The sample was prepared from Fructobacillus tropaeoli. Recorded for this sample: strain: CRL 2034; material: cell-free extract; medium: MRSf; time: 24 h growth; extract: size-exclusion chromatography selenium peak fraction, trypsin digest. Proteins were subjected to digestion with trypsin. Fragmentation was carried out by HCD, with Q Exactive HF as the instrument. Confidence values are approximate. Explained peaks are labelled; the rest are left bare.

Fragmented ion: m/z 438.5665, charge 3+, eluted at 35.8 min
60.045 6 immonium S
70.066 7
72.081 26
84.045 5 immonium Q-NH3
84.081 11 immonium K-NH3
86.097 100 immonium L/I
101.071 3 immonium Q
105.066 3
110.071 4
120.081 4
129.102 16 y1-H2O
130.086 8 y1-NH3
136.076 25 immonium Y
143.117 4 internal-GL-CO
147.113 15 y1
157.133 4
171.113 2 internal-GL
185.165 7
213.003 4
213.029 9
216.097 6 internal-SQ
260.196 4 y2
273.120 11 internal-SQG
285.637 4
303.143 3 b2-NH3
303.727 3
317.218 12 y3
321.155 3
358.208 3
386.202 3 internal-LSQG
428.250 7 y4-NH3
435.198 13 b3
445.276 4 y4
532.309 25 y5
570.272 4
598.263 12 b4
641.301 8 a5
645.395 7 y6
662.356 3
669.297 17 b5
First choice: YRDYALSQGLK [99%]
Theoretical neutral mass: 1312.6776 Da | Error: +0.1 ppm | Backbone bonds with an ion: 8 of 10 | Observed mass: 1312.678 Da | Order not shown by the fragments: Y1-D3